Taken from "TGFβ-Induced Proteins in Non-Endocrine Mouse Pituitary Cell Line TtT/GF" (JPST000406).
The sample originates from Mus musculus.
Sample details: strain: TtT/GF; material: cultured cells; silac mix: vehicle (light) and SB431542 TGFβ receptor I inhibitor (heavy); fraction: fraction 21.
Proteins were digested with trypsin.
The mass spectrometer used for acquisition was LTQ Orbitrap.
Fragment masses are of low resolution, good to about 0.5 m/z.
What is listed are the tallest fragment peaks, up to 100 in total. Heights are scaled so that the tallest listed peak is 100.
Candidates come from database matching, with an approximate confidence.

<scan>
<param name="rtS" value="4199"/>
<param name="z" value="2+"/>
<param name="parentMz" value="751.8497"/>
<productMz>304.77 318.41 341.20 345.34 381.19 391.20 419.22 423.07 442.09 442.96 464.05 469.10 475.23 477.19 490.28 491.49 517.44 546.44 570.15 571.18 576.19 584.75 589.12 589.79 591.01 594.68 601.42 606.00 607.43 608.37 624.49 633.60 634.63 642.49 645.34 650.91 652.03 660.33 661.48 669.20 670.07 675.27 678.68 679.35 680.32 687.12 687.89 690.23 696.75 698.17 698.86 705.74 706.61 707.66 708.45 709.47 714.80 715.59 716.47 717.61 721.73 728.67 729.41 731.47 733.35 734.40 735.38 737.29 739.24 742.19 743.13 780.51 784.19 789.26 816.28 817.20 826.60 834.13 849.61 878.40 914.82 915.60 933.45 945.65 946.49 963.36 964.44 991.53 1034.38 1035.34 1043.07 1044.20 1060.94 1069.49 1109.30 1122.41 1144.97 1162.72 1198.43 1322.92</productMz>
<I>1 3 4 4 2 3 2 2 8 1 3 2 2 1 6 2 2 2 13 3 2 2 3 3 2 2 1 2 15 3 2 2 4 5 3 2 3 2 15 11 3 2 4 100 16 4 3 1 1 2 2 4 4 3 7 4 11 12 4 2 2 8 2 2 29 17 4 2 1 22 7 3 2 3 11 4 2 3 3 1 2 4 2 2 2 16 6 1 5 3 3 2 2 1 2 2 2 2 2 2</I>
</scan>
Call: M[+15.9949]SAYAFFVQTC[+57.0215]R[+6.0201]
Confidence: 0.99
Formula: C60[13C]6H97N17O19S2
Theoretical neutral mass: 1501.6789 Da
Error: +3.9 ppm
Bond coverage: 7 of 11
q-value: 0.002
Protein match: High mobility group protein B3 (Hmgb3, O54879)
Identified fragments:
341.20	y2
442.09	y3
570.15	y4
669.20	y5
816.28	y6
963.36	y7
1034.38	y8
687.12	b6
933.45	b8
442.96	y3 isotope
571.18	y4 isotope
670.07	y5 isotope
817.20	y6 isotope
964.44	y7 isotope
1035.34	y8 isotope